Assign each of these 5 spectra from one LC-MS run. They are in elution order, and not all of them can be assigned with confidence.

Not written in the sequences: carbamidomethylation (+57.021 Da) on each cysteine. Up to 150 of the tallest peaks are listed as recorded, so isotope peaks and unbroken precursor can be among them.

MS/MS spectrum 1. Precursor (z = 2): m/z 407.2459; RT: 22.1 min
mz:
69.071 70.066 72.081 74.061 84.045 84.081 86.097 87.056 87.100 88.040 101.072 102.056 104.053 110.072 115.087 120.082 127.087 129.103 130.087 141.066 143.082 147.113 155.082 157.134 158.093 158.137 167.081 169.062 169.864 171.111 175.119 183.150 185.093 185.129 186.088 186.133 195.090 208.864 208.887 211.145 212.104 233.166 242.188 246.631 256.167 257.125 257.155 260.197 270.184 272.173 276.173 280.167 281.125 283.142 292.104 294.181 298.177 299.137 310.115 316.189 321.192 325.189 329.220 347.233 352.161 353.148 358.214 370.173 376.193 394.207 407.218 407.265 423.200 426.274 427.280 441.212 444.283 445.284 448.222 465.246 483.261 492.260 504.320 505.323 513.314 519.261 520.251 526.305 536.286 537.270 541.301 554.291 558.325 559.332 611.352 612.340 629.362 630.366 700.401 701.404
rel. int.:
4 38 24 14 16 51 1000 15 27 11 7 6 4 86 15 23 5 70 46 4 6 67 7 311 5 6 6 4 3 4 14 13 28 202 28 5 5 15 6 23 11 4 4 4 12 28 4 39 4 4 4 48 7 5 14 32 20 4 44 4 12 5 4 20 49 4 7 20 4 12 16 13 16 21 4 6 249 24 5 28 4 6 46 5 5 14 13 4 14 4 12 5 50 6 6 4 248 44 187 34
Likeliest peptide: no peptide assigned

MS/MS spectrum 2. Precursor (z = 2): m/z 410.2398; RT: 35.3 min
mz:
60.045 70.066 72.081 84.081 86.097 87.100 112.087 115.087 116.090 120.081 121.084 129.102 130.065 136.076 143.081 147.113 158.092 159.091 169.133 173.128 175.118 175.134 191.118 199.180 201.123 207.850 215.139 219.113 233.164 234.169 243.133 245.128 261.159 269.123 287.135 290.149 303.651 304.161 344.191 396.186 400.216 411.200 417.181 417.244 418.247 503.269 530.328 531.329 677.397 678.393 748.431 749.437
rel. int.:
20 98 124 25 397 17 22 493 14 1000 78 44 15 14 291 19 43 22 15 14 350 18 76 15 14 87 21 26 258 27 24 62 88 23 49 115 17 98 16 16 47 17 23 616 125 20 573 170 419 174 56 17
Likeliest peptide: AAFLLER
ID confidence: strong
Fragment ions: Imm-F 120.081; y3 417.244; y4 530.328; a2 115.087; y5 677.397; Imm-L/I 86.097; y1 175.118; b2 143.081; internal FL-CO 233.164; y4 M+1 531.329; y3 M+1 418.247; b3 290.149; y2 304.161; internal FL 261.159; Imm-F M+1 121.084; internal AF-CO 191.118; y6 748.431; y2-NH3 287.135; y3-NH3 400.216; y1-NH3 158.092; internal FL-CO M+1 234.169; internal AF 219.113; internal LE 243.133; Imm-R-NH3 112.087; internal LE-CO 215.139; Imm-L/I M+1 87.100; y6 M+1 749.437; a2 M+1 116.090

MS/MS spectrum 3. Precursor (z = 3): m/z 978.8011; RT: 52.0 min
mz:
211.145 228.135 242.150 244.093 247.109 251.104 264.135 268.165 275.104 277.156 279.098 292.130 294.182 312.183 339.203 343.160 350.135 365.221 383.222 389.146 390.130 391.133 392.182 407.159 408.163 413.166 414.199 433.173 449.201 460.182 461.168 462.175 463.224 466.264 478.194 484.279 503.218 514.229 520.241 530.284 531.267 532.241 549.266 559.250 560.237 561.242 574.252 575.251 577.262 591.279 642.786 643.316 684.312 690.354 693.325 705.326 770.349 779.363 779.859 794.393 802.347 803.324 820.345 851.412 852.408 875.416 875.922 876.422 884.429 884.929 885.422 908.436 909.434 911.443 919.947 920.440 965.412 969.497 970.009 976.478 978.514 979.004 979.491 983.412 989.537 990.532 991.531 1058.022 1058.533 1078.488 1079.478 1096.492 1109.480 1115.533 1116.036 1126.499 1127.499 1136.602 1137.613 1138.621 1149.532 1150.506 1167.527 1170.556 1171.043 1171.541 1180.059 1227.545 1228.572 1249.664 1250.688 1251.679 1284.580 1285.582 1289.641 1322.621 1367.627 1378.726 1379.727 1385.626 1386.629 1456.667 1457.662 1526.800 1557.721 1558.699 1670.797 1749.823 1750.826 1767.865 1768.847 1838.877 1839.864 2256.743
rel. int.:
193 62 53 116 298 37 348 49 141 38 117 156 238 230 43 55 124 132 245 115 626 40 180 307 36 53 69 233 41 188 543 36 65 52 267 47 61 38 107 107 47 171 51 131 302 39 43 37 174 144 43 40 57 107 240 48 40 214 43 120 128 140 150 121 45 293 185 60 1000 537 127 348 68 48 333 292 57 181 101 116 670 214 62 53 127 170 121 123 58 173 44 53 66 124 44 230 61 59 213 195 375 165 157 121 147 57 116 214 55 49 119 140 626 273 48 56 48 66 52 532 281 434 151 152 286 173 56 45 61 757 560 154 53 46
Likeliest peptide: unassigned

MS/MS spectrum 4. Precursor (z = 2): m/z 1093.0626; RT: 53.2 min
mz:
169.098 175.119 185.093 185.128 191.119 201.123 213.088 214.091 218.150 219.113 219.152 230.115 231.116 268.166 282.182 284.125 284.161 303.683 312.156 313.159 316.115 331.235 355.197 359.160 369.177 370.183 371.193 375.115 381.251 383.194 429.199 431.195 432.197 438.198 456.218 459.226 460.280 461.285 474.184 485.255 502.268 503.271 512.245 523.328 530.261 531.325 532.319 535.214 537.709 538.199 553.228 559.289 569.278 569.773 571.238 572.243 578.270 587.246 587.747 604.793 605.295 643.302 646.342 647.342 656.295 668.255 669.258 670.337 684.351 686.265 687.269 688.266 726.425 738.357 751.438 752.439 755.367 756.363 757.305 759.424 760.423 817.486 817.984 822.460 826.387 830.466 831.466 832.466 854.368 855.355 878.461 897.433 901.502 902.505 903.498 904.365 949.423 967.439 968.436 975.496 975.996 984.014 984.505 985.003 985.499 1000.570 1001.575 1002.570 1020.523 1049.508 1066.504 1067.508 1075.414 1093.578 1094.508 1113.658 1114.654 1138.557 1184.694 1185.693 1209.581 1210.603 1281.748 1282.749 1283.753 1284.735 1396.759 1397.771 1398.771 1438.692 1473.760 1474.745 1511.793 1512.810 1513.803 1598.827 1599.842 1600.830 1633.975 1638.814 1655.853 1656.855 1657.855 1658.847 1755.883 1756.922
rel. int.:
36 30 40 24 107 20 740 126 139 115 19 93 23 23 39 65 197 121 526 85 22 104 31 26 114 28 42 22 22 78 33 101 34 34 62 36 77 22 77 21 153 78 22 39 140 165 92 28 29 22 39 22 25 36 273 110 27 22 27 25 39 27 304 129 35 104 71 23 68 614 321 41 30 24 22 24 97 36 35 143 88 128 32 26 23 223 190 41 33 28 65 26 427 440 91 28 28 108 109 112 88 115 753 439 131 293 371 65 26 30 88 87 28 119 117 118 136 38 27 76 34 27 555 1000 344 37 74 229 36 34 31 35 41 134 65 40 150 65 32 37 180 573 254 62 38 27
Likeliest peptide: unassigned

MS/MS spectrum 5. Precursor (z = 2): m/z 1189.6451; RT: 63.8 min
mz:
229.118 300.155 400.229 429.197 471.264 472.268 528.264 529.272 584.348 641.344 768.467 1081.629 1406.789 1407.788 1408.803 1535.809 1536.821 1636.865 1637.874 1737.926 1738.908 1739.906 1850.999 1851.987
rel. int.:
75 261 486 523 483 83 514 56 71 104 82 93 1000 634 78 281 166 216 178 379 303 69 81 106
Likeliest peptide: unidentified

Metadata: Origin (species): Burkholderia sp. H5.7(2011). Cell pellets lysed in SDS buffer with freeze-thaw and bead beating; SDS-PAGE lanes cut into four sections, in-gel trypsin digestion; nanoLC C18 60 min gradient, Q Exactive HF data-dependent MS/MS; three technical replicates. The sample: strain: SRS-46; genome: SAMN08567954; material: cells; treatment: untreated (no uranium); dose: 0 µM uranium; time: 1 day; medium: 4 M medium with 0.04% yeast extract. Proteins were cut into peptides with trypsin.